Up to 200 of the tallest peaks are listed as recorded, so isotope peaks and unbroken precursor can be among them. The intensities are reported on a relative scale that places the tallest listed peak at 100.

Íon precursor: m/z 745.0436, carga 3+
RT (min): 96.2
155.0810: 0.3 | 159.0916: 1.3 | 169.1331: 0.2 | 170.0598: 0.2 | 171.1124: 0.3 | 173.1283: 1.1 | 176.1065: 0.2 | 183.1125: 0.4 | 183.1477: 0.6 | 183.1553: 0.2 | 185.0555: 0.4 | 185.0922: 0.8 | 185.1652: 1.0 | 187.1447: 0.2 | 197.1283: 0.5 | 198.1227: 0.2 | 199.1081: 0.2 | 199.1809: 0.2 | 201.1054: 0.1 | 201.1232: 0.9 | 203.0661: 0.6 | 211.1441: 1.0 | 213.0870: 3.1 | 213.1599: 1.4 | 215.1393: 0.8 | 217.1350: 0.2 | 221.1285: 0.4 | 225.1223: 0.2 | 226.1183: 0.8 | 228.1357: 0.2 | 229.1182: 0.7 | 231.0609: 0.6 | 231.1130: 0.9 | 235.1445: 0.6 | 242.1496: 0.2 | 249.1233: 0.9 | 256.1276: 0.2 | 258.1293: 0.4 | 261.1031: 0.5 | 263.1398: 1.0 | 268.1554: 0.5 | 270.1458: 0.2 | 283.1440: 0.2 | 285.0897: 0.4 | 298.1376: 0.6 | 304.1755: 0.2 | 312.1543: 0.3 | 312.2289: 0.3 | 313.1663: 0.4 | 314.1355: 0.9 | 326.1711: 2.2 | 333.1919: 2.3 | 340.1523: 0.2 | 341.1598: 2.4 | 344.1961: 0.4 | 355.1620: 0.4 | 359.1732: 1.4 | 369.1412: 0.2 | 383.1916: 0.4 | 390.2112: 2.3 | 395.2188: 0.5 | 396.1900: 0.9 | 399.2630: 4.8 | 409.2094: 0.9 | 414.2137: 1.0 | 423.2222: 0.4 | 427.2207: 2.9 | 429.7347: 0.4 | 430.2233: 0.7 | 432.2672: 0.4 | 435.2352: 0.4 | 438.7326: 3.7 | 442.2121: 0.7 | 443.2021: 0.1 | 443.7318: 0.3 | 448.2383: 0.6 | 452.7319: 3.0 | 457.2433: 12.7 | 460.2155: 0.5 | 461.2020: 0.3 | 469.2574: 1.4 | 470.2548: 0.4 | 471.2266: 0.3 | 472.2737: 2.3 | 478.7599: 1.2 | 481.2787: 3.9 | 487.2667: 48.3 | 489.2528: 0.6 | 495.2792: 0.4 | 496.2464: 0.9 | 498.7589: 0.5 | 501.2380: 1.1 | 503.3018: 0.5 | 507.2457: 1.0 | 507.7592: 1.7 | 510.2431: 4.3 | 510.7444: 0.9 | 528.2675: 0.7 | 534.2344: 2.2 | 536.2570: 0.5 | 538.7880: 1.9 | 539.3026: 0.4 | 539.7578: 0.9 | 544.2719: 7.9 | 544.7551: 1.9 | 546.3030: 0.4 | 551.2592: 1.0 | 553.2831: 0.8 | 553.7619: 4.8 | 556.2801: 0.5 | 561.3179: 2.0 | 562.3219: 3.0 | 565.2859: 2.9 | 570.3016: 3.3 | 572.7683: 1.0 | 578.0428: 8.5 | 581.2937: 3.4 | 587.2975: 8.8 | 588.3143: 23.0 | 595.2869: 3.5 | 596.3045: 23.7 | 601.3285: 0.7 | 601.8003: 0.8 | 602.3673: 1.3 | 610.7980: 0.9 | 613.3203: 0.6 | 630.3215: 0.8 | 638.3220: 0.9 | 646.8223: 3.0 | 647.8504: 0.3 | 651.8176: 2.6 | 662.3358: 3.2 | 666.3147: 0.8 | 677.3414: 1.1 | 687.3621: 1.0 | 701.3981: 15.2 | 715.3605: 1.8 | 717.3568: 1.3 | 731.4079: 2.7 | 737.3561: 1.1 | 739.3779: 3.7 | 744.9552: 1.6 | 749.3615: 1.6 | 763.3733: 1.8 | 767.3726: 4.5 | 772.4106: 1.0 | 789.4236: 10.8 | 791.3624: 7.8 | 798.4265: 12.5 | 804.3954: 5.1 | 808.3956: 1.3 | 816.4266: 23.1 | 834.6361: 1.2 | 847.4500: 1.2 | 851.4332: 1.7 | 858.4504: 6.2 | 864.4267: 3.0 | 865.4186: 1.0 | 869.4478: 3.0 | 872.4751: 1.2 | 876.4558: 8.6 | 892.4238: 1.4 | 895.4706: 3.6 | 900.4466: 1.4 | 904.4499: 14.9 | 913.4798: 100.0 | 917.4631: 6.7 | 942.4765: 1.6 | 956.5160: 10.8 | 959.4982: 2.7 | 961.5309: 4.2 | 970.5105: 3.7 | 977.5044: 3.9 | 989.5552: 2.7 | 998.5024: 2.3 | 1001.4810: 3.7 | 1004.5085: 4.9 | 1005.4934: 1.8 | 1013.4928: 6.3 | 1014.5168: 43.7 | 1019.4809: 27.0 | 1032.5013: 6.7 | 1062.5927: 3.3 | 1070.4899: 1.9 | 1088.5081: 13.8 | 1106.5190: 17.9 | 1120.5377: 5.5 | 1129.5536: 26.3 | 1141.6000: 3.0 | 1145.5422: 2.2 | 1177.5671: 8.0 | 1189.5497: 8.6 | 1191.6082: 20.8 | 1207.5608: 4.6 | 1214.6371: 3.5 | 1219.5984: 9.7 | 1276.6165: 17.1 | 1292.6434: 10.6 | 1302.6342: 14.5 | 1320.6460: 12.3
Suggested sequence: DDFRKELDSITPDITPGWK
Match confidence: 0.99
Close rivals: none in contention
Calculated monoisotopic mass: 2232.1063 Da
Mass error: +1.2 ppm
Explained intensity: 62%
Backbone bonds with an ion: 15 of 18
Organism: Mus musculus
Observed mass: 2232.109 Da
Peak labels: 333.19 y2+ | 390.21 y3+ | 487.27 y4+ | 588.31 y5+ | 701.40 y6+ | 816.43 y7+ | 913.48 y8+ | 457.24 y8++ | 1014.52 y9+ | 507.76 y9++ | 1214.64 y11+ | 231.06 b2+ | 534.23 b4+ | 662.34 b5+ | 791.36 b6+ | 396.19 b6++ | 904.45 b7+ | 452.73 b7++ | 1019.48 b8+ | 510.24 b8++ | 1106.52 b9+ | 553.76 b9++ | 1219.60 b10+ | 1320.65 b11+ | 469.26 y4-H2O+ | 570.30 y5-H2O+ | 798.43 y7-H2O+ | 895.47 y8-H2O+ | 448.24 y8-H2O++ | 498.76 y9-H2O++ | 443.73 b7-H2O++ | 1001.48 b8-H2O+ | 501.24 b8-H2O++ | 1088.51 b9-H2O+ | 544.76 b9-H2O++ | 1302.63 b11-H2O+ | 651.82 b11-H2O++ | 865.42 b15-NH3++ | 203.07 a2+ | 763.37 a6+ | 876.46 a7+ | 1191.61 a10+ | 1292.64 a11+ | 739.38 prec-NH3+++ | 155.08 internal-PG | 171.11 internal-TP-CO | 173.13 internal-SI-CO | 183.11 internal-SI-H2O | 185.09 internal-PD-CO | 187.14 internal-IT-CO | 197.13 internal-IT-H2O | 199.11 internal-TP | 201.12 internal-SI | 213.09 internal-PD | 215.14 internal-IT | 229.12 internal-LD | 256.13 internal-TPG | 304.18 internal-FR | 314.14 internal-TPD | 326.17 internal-PDI | 341.16 internal-PGW | 427.22 internal-ITPD | 442.21 internal-TPGW | 561.32 internal-FRKE | 581.29 internal-PDITPG | 159.09 imm(W) | 510.74 b8++ isotope

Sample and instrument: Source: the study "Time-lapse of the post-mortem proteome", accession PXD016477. The sample originates from Mus musculus. This study follows the proteome of the mouse mandible (dentary) through post-mortem time to see which cellular pathways persist or change after death. Dentaries from adult male mice kept at 21 °C after death were collected at 1, 3, 6, 24, 96, 168 and 720 h post-mortem, with three or four dentaries per time point, and compared by label-free spectral counting. Experimental condition: strain: CBB6F1; material: mandible (dentary); genotype: wild type; treatment: post-mortem at 21 °C; time: 24 h post-mortem. Digestion protease: trypsin. Source instrument: Q Exactive.